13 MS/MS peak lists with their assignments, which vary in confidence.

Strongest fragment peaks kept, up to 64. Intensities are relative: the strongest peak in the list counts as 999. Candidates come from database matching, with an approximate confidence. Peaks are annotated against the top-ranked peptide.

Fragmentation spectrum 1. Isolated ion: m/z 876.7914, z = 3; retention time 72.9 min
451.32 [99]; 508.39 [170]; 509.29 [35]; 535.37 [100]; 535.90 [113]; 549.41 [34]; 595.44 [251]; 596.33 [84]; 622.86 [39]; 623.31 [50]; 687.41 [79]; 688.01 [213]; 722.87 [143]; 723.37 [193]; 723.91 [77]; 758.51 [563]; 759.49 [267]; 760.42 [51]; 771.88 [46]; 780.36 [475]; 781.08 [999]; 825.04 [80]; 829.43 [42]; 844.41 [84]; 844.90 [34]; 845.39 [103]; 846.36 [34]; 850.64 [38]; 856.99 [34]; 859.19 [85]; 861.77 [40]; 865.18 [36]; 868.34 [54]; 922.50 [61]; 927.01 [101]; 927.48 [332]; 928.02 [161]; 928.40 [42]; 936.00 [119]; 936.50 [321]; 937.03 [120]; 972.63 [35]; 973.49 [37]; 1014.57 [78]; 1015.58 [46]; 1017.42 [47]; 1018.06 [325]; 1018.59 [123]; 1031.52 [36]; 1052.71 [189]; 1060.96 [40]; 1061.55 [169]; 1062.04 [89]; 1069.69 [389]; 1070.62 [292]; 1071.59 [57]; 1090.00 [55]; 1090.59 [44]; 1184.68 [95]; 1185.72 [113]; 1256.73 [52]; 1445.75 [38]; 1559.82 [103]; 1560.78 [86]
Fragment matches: {"y2": 508.39, "y3": 595.44, "y4": 758.51, "y6": 972.63, "y7": 1069.69, "y7²⁺": 535.37, "y8": 1184.68, "b5": 844.41, "b7": 1014.57, "b9²⁺": 622.86, "b10²⁺": 687.41, "b11²⁺": 722.87, "b12": 1559.82, "b12²⁺": 780.36, "b15²⁺": 936.00, "b15-H2O²⁺": 927.01, "y1 or b6²⁺": 451.32, "y2 M+1": 509.29, "y3 M+1": 596.33, "y4 M+1": 759.49, "b7 M+1": 1015.58, "y7 M+1": 1070.62, "b12 M+1": 1560.78}
ID: [TMTpro]-THSVN[Deamidated]GITEEADPTIYSGK[TMTpro]
Confidence in the match: fairly high, 95%
Runners-up: none
Modifications: a TMTpro tag on the N-terminus, deamidation on N5 and a TMTpro tag on K19
Explained intensity: 44%

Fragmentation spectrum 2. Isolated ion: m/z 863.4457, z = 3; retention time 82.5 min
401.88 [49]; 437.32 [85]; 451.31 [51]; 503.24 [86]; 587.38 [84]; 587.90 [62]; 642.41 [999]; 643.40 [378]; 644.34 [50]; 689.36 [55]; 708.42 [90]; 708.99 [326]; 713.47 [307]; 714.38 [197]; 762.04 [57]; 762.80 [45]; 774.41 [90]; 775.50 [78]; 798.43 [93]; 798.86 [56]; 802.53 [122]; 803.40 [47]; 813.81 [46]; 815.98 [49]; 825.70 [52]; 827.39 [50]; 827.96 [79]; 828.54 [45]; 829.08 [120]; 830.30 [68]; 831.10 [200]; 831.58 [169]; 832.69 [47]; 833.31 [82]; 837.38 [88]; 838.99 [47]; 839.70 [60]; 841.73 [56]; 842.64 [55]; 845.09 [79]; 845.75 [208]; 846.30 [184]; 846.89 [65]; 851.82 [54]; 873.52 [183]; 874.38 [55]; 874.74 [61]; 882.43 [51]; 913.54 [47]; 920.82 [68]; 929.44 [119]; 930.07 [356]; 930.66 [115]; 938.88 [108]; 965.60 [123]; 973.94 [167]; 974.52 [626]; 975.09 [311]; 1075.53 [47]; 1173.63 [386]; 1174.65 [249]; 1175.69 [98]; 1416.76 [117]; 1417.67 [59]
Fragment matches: {"y5": 642.41, "y6": 713.47, "y12²⁺": 708.42, "b3": 689.36, "b4": 802.53, "b5": 873.52, "b5²⁺": 437.32, "b9": 1173.63, "b9²⁺": 587.38, "b15²⁺": 938.88, "b16²⁺": 973.94, "b15-H2O²⁺": 929.44, "y5 M+1": 643.40, "b4 M+1": 803.40, "b5 M+1": 874.38, "b9 M+1": 1174.65}
ID: [TMTpro]-QQQLAGN[Deamidated]GAPFEESLAPLQER
Confidence in the match: fairly high, 85%
Runners-up: none
Modifications: a TMTpro tag on the N-terminus and deamidation on N7
Explained intensity: 40%

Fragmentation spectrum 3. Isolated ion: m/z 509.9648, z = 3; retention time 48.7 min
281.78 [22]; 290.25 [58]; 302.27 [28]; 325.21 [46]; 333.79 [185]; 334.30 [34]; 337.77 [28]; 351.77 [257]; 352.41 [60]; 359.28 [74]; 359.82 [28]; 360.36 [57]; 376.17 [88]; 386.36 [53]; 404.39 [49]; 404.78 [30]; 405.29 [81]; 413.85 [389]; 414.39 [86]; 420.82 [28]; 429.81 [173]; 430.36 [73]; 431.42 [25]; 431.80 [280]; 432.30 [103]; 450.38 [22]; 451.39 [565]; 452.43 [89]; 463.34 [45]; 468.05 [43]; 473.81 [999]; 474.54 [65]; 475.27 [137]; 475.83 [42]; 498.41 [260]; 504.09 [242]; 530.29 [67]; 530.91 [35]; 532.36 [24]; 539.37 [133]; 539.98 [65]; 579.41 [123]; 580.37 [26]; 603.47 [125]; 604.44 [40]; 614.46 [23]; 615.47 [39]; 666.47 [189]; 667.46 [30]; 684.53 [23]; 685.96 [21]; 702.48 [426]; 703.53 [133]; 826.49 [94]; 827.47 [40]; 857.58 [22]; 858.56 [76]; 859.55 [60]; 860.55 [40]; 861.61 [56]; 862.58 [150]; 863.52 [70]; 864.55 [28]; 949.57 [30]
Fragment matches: {"y1": 451.39, "y2": 579.41, "y3": 666.47, "y3²⁺": 333.79, "y4": 826.49, "y4²⁺": 413.85, "y5²⁺": 463.34, "b1": 404.39, "b2": 532.36, "b3": 603.47, "b4": 702.48, "b4²⁺": 351.77, "b5": 862.58, "b5²⁺": 431.80, "b6": 949.57, "b6²⁺": 475.27, "b7²⁺": 539.37, "b4-H2O": 684.53, "precursor-H2O³⁺": 504.09, "y1 M+1": 452.43, "y2 M+1": 580.37, "b3 M+1": 604.44, "y3 M+1": 667.46, "b4 M+1": 703.53, "y4 M+1": 827.47, "b5 M+1": 863.52}
ID: [TMTpro]-VQAVC[Carbamidomethyl]SQK[TMTpro]
Confidence in the match: high, 99%
Runners-up: none
Modifications: a TMTpro tag on the N-terminus, carbamidomethylation on C5 and a TMTpro tag on K8
Explained intensity: 55%

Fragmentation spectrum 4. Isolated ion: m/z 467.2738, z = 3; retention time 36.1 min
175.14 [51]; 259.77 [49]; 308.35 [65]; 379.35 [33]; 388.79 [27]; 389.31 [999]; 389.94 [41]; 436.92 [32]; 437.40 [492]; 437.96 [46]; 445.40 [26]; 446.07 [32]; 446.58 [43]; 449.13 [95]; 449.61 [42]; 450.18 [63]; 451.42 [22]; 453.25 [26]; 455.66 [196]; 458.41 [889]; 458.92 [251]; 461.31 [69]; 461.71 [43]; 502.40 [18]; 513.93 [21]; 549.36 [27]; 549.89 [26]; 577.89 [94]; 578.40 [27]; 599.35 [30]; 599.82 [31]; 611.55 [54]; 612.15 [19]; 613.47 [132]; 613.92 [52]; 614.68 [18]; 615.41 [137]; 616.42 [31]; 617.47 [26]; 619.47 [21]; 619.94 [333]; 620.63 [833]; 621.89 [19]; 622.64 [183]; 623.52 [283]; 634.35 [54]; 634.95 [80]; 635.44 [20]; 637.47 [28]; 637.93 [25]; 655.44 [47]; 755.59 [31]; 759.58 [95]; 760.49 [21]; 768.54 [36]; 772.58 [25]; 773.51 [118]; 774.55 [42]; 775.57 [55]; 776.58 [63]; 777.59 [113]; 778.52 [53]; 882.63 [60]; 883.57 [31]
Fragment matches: {"y1": 175.14, "y5": 445.40, "y6": 502.40, "y10": 882.63, "b8²⁺": 513.93, "b9²⁺": 549.36, "b10²⁺": 577.89, "b11²⁺": 613.47, "b4-NH3": 655.44, "y7 or b3": 615.41, "y10 M+1": 883.57}
ID: [TMTpro]-GRPGLP[Oxidation]GAAGAR
Confidence in the match: low, 40%
Runners-up: none

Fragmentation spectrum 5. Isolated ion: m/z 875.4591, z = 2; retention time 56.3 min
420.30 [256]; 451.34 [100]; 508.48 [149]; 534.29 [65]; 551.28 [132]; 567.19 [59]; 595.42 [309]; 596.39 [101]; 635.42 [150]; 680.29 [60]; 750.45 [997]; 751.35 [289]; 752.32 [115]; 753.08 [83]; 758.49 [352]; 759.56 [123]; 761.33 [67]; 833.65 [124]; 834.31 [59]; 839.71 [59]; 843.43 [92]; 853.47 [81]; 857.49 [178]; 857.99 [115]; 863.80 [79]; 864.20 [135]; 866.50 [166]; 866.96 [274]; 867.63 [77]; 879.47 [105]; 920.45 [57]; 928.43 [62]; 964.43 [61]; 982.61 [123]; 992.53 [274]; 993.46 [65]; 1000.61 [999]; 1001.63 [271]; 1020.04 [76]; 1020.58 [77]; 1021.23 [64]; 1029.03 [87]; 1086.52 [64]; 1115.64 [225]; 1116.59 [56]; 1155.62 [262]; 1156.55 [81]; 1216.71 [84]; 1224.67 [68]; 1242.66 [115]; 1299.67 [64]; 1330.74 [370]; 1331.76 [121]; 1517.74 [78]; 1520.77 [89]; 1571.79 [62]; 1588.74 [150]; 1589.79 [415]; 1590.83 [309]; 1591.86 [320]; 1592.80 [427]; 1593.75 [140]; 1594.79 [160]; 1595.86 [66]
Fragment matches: {"y1": 451.34, "y2": 508.48, "y3": 595.42, "y4": 758.49, "y6": 1000.61, "y7": 1115.64, "y8": 1216.71, "y9": 1330.74, "b1": 420.30, "b2": 534.29, "b3": 635.42, "b4": 750.45, "b5": 879.47, "b6": 992.53, "b7": 1155.62, "b8": 1242.66, "b9": 1299.67, "y5-H2O": 853.47, "y6-H2O": 982.61, "b8-H2O": 1224.67, "precursor-H2O²⁺": 866.50, "y3 M+1": 596.39, "b4 M+1": 751.35, "y4 M+1": 759.56, "b6 M+1": 993.46, "y6 M+1": 1001.63, "y7 M+1": 1116.59, "b7 M+1": 1156.55, "y9 M+1": 1331.76}
ID: [TMTpro]-DNTN[Deamidated]EIYSGK[TMTpro]
Confidence in the match: high, 99%
Runners-up: none
Modifications: a TMTpro tag on the N-terminus, deamidation on N4 and a TMTpro tag on K10
Explained intensity: 59%

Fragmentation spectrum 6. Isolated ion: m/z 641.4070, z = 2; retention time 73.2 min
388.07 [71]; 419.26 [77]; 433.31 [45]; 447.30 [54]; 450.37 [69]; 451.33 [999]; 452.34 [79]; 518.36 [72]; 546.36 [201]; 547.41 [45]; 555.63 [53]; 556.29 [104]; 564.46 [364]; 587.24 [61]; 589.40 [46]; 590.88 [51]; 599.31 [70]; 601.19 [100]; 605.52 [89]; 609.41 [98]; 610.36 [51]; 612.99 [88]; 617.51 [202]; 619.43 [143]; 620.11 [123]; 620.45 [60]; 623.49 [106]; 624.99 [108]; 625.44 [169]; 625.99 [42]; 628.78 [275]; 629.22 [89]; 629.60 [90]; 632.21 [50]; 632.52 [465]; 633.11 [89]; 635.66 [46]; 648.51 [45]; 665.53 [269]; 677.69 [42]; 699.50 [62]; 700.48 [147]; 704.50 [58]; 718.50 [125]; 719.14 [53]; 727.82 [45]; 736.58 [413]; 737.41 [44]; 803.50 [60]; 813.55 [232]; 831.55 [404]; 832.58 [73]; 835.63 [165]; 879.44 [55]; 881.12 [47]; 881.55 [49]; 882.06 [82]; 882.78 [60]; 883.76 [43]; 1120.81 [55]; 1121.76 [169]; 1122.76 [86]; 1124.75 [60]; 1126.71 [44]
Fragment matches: {"y1": 451.33, "y2": 564.46, "y3": 665.53, "y4": 736.58, "y5": 835.63, "b4": 447.30, "b5": 546.36, "b6": 617.51, "b7": 718.50, "b8": 831.55, "y1-H2O": 433.31, "y3-NH3": 648.51, "b7-H2O": 700.48, "b8-H2O": 813.55, "a5": 518.36, "a6": 589.40, "precursor-H2O²⁺": 632.52, "y1 M+1": 452.34, "y4 M+1": 737.41, "b8 M+1": 832.58}
ID: LLGYVATLK[TMTpro]
Confidence in the match: high, 99%
Runners-up: none
Modifications: a TMTpro tag on K9
Explained intensity: 56%

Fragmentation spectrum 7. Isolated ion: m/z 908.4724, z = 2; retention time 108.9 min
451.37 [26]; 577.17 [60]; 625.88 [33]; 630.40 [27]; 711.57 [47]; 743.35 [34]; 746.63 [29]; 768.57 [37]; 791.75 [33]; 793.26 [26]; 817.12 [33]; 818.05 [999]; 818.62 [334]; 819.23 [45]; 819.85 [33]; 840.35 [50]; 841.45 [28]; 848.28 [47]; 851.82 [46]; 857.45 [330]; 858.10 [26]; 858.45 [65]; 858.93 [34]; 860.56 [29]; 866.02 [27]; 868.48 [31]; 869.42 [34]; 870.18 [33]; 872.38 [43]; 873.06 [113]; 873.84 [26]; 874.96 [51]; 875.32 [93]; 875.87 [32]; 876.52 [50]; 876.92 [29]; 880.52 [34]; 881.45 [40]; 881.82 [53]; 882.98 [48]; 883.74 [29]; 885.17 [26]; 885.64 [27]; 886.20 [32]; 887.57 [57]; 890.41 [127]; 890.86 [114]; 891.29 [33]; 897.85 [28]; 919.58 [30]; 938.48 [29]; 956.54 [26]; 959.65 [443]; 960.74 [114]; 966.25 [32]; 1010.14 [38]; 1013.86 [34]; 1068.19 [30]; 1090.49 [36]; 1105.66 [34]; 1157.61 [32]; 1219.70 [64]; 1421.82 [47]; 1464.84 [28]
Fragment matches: {"y7": 857.45, "y8": 956.54, "b4": 746.63, "b5": 860.56, "b6": 959.65, "b8": 1219.70, "b10": 1421.82, "y6-NH3": 743.35, "y7-NH3": 840.35, "y7-NH3 M+1": 841.45, "b6 M+1": 960.74}
ID: [TMTpro]-VGVWNVPYMANVY
Confidence in the match: fairly high, 85%
Runners-up: none
Modifications: a TMTpro tag on the N-terminus
Explained intensity: 26%

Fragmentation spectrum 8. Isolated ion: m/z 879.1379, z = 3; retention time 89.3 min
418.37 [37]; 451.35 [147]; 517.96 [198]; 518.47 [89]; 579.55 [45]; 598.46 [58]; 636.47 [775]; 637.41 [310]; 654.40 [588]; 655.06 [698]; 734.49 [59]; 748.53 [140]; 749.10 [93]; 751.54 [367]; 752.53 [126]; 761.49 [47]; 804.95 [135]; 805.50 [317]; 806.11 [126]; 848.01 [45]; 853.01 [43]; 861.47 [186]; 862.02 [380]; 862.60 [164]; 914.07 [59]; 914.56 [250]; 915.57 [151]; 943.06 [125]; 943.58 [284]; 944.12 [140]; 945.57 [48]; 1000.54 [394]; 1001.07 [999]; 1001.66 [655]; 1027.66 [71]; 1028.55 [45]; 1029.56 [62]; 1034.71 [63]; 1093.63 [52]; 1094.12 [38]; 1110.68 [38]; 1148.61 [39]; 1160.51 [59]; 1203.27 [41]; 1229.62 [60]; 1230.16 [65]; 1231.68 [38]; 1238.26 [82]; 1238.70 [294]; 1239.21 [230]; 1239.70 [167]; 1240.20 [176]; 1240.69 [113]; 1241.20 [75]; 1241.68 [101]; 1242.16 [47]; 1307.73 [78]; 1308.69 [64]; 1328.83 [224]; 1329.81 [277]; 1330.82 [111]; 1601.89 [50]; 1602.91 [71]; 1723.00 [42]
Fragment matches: {"y1": 451.35, "y2": 579.55, "y3": 636.47, "y4": 751.54, "y5": 914.56, "y6": 1027.66, "y9": 1328.83, "y12": 1601.89, "b1": 418.37, "b6": 1034.71, "b6²⁺": 517.96, "b9": 1307.73, "b9²⁺": 654.40, "b11²⁺": 748.53, "b12²⁺": 804.95, "b13²⁺": 861.47, "b14²⁺": 943.06, "b15²⁺": 1000.54, "y4-NH3": 734.49, "y3 M+1": 637.41, "y4 M+1": 752.53, "y5 M+1": 915.57, "y6 M+1": 1028.55, "b9 M+1": 1308.69}
ID: [TMTpro]-ITFRPDSADGMLLYN[Deamidated]GQK[TMTpro]
Confidence in the match: high, 99%
Runners-up: none
Modifications: a TMTpro tag on the N-terminus, deamidation on N15 and a TMTpro tag on K18
Explained intensity: 41%

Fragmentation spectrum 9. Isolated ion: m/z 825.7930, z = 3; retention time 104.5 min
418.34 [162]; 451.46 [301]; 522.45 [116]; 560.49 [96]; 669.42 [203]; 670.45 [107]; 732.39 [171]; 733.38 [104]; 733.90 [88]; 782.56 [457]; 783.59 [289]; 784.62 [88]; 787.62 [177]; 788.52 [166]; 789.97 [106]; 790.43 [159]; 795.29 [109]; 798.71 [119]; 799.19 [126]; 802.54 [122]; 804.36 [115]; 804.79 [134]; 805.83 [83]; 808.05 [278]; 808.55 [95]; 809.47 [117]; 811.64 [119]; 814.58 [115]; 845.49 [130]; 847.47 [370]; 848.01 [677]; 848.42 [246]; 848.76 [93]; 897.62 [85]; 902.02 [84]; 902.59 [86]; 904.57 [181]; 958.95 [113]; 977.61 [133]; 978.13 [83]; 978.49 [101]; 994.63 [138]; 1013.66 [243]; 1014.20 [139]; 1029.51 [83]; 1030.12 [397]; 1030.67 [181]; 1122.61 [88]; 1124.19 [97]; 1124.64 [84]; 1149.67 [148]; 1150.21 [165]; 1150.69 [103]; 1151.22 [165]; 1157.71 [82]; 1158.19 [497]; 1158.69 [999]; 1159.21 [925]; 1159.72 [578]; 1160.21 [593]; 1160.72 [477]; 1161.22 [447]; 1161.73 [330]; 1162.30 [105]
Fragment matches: {"y1": 451.46, "y2": 522.45, "y3": 669.42, "y4": 782.56, "y14²⁺": 902.02, "y15²⁺": 958.95, "y17²⁺": 1029.51, "b1": 418.34, "b3": 560.49, "b5": 787.62, "b7": 1013.66, "b14²⁺": 847.47, "b16²⁺": 977.61, "y3 M+1": 670.45, "y4 M+1": 783.59}
ID: [TMTpro]-LAALNPESNTAGLDIFAK[TMTpro] with a sodium ion in place of a proton (+21.982 Da) (unlocalised)
Confidence in the match: fairly high, 90%
Runners-up: none

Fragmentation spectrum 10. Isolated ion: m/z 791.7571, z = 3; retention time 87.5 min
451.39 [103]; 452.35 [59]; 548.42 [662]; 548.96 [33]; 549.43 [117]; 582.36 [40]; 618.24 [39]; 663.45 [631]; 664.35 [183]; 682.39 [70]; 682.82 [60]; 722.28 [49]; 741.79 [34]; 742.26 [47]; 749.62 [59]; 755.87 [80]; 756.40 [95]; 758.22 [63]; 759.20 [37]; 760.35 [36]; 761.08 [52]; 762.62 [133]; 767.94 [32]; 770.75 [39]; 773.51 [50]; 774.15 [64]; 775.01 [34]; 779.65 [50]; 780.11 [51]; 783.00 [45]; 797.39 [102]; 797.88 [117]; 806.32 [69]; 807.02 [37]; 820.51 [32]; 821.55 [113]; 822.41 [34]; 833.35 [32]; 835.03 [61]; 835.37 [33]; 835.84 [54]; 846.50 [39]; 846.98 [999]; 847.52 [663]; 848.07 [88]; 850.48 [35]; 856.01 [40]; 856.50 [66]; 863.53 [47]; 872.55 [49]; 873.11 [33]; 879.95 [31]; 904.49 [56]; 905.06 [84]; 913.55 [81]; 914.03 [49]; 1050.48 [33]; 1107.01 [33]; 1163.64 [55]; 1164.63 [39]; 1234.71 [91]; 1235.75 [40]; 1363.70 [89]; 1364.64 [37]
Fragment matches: {"y1": 451.39, "y2": 548.42, "y3": 663.45, "y4": 762.62, "y5": 863.53, "b5": 821.55, "b7": 1050.48, "b8": 1163.64, "b8²⁺": 582.36, "b9": 1234.71, "b10": 1363.70, "b10²⁺": 682.39, "b11²⁺": 755.87, "b13²⁺": 856.01, "b14²⁺": 913.55, "b12-H2O²⁺": 797.39, "b13-H2O²⁺": 846.98, "y3 M+1": 664.35, "b5 M+1": 822.41, "b8 M+1": 1164.63, "b9 M+1": 1235.75, "b10 M+1": 1364.64}
ID: [TMTpro]-SGC[Carbamidomethyl]IVNN[Deamidated]LAEFTVDPK[TMTpro]
Confidence in the match: low, 55%
Runners-up: [TMTpro]-SGC[Carbamidomethyl]IVN[Deamidated]NLAEFTVDPK[TMTpro] [low, 40%]

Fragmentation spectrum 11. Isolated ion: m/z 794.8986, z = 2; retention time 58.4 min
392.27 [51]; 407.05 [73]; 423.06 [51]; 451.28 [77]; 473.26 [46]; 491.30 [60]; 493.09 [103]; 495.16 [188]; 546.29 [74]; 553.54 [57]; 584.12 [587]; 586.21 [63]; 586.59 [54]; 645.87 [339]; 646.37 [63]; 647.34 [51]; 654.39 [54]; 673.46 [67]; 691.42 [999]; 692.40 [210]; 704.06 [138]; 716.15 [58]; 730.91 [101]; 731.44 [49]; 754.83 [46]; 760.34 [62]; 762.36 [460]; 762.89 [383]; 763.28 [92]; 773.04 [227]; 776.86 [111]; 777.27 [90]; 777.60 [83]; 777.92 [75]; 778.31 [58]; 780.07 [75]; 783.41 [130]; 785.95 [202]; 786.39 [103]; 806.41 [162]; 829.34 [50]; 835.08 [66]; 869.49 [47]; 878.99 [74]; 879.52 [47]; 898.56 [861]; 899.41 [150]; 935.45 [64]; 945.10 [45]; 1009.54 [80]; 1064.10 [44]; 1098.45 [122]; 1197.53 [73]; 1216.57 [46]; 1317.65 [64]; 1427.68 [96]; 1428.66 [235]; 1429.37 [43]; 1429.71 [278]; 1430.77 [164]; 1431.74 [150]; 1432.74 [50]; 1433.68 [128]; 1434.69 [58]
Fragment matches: {"y6": 691.42, "y7": 806.41, "y8": 935.45, "y9": 1098.45, "y10": 1197.53, "b1": 392.27, "b2": 491.30, "b3": 654.39, "b4": 783.41, "b5": 898.56, "b8": 1216.57, "b9": 1317.65, "y6-H2O": 673.46, "b2-H2O": 473.26, "precursor-H2O²⁺": 785.95, "y6 M+1": 692.40, "b5 M+1": 899.41}
ID: [TMTpro]-SVYEN[Deamidated]GFNTPR
Confidence in the match: high, 99%
Runners-up: none
Modifications: a TMTpro tag on the N-terminus and deamidation on N5
Explained intensity: 37%

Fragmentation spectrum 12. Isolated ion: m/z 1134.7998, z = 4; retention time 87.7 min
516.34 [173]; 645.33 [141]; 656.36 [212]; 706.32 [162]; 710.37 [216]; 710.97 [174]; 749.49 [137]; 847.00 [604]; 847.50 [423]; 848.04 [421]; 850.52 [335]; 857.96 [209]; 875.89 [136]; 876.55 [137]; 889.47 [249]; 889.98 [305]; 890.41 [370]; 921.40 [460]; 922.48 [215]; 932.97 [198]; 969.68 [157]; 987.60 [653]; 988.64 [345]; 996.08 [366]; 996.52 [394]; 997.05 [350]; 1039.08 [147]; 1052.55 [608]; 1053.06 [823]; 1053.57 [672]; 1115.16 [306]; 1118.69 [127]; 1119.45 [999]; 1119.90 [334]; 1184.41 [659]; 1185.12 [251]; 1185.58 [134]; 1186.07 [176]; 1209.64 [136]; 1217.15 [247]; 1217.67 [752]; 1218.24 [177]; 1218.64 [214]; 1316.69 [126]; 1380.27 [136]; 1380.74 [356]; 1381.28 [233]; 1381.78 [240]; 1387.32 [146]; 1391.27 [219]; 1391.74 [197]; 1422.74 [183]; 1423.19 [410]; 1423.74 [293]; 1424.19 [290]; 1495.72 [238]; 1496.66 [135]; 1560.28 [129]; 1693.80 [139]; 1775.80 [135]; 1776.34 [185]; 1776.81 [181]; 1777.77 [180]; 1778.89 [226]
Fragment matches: {"y4": 516.34, "y5": 645.33, "y7": 921.40, "y15²⁺": 889.47, "y22²⁺": 1217.15, "y26²⁺": 1423.19, "y33²⁺": 1775.80, "b4": 749.49, "b5": 850.52, "b6": 987.60, "b10²⁺": 710.37, "b13²⁺": 847.00, "b16²⁺": 996.08, "b17²⁺": 1052.55, "b24²⁺": 1380.27, "b6-H2O": 969.68, "a10": 1391.74, "y7 M+1": 922.48, "b6 M+1": 988.64}
ID: [TMTpro]-TPFVTHPGYDTGN[Deamidated]GIQLPGTSGQQPSVGQQM[Oxidation]IFEEHGFR
Confidence in the match: medium, 65%
Runners-up: [TMTpro]-TPFVTHPGYDTGN[Deamidated]GIQLPGTSGQQP[Oxidation]SVGQQMIFEEHGFR [very low, 15%]

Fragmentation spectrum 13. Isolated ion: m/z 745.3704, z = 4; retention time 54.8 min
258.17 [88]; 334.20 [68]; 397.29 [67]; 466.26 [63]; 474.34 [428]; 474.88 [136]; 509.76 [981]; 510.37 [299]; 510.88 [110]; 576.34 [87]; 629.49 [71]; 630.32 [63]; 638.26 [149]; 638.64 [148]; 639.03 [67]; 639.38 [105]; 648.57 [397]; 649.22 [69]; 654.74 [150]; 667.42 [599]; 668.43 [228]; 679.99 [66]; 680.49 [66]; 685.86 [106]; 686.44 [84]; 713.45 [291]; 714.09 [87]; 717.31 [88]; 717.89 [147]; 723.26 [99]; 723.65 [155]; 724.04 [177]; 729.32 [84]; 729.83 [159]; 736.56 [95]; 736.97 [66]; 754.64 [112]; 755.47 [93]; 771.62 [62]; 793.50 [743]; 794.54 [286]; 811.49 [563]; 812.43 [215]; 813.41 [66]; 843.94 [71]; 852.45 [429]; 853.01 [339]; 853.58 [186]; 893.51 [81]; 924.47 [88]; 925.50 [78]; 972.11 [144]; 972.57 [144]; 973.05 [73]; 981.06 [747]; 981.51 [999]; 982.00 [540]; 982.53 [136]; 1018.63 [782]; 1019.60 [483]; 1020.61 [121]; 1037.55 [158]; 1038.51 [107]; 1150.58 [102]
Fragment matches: {"y7": 667.42, "y9": 811.49, "y19²⁺": 852.45, "y22²⁺": 981.06, "y26²⁺": 1150.58, "b5": 793.50, "b7²⁺": 474.34, "b8": 1018.63, "y22-H2O²⁺": 972.11, "y10 or y21²⁺": 924.47, "y7 M+1": 668.43, "b5 M+1": 794.54, "y9 M+1": 812.43, "b8 M+1": 1019.60}
ID: [TMTpro]-GFP[Oxidation]GNPGAP[Oxidation]GSP[Oxidation]GPAGQQGAIGSP[Oxidation]GPAGPR
Confidence in the match: very low, 25%
Runners-up: none

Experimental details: The biological source of the sample is Homo sapiens. OOPS (AGPC phase partition) interfaces and inputs solubilised in RapiGest, reduced, alkylated, trypsin digested, TMTpro labelled, high-pH reverse-phase fractionated; nano-LC C18 on Orbitrap Eclipse, DDA with TMT MS2/MS3. Experimental condition: material: cultured cells; extract: OOPS interface (RNA-bound proteins); mixed conditions: mesothelioma patient-derived cell lines 7T, 8T, 13T and healthy primary control cells. Proteolysis: trypsin. The data were collected using CID fragmentation. Fragment tolerance: 0.5 m/z.